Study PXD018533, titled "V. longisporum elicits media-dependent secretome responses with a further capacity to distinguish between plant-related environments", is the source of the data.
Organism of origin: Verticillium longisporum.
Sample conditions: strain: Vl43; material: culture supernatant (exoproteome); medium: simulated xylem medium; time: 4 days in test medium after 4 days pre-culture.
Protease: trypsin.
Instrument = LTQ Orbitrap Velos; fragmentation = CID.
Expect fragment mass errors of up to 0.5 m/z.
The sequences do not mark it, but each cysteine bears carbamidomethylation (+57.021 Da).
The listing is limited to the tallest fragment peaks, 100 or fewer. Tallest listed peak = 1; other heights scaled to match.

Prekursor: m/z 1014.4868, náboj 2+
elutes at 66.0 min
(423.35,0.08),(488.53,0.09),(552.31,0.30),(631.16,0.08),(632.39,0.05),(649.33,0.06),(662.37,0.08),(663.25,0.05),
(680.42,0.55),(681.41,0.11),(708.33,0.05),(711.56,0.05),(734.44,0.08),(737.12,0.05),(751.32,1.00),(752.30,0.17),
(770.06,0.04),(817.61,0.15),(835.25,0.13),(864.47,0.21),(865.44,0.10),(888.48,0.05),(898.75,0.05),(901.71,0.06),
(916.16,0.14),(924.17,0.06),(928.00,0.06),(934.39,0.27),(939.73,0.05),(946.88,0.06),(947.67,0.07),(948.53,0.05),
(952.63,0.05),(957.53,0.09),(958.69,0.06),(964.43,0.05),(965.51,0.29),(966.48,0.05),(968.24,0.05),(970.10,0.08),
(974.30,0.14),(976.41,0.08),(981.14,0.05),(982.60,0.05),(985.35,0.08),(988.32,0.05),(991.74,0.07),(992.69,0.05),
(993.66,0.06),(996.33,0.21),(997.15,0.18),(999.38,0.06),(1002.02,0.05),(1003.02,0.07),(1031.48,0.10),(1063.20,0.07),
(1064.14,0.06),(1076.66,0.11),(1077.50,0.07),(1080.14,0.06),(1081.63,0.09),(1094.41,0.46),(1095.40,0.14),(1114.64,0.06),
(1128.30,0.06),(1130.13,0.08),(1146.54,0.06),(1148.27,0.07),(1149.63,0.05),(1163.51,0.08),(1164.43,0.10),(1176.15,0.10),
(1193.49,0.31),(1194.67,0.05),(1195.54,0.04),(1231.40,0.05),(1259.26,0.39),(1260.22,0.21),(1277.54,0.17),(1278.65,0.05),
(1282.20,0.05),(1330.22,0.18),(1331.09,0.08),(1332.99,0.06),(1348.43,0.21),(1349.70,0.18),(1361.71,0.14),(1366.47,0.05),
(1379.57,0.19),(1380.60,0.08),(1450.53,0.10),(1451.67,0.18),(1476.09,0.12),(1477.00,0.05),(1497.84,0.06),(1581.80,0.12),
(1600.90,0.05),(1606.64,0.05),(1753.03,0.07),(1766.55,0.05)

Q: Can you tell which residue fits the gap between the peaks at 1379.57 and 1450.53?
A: The residue mass of alanine (A) is 71.04, which matches the gap of 70.96.

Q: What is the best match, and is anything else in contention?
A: {"M[Oxidation]SLVMAWVETIAQEM[Oxidation]TR": "95%", "MSLVM[Oxidation]AWVETIAQEM[Oxidation]TR": "5%"}

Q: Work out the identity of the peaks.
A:
  751.32 y6
  680.42 y5
  1094.41 y9
  1193.49 y10
  552.31 y4
  965.51 y8
  934.39 b8
  864.47 y7
  1348.43 b12
  1379.57 y11
  1277.54 b11
  752.30 y6 iso1
  1095.40 y9 iso1
  835.25 b7
  1581.80 y13
  681.41 y5 iso1
  1164.43 b10
  865.44 y7 iso1
  1450.53 y12
  662.37 y5-H2O
  423.35 y3
  631.16 b6-H2O
  1380.60 y11 iso1
  649.33 b6
  1146.54 b10-H2O
  1278.65 b11 iso1
  1194.67 y10 iso1
  966.48 y8 iso1

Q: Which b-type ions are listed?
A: b6, b7, b8, b10, b11 and b12.

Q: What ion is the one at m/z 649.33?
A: m/z 649.33 is assigned as b6, that is, the first 6 residues (MSLVMA), charge 1+.